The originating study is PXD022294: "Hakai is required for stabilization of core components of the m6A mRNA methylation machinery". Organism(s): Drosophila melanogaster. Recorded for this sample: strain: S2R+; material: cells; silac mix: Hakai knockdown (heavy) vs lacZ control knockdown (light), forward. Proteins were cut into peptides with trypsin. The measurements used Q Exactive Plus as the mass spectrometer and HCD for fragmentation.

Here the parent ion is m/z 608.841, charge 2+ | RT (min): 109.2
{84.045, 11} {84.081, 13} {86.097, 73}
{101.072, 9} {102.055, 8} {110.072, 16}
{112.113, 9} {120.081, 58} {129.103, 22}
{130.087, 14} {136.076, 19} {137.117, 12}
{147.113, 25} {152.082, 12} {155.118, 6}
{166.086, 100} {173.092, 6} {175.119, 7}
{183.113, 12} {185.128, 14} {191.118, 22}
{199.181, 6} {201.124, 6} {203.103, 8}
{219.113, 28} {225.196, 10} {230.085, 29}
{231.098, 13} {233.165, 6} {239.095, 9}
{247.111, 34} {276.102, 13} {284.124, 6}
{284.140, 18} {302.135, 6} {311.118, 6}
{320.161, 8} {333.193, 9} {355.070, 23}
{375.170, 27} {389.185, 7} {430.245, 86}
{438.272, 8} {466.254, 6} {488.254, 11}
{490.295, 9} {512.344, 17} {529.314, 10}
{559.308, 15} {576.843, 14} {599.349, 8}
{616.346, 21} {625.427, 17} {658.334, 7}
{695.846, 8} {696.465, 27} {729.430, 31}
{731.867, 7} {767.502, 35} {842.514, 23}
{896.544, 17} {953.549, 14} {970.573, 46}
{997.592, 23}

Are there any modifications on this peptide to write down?
Yes, as follows: oxidation on M2.

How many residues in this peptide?
10 residues.

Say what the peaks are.
147.113 = y1 +K, 333.193 = y2 +W, 430.245 = y3 +P, 529.314 = y4 +V, 616.346 = y5 +S, 729.430 = y6 +L, 842.514 = y7 +L, 970.573 = y8 +Q, 559.308 = y9²⁺ +M[+15.9949], 247.111 = b2 +VM[+15.9949], 375.170 = b3 +Q, 488.254 = b4 +L, 129.103 = y1-H2O, 130.087 = y1-NH3, 953.549 = y8-NH3, 183.113 = b2-CH4SO, 576.843 = parent-CH4SO²⁺, 389.185 = internal-M[+15.9949]QL, 84.045 = imm Q-NH3, 84.081 = imm K-NH3, 86.097 = imm L/I, 101.072 = imm Q

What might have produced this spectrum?
VM[+15.9949]QLLSVPWK [near certain]

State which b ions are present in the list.
b2, b3 and b4.

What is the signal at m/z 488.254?
m/z 488.254 corresponds to b4, i.e. the first 4 residues (VMQL), charge 1+.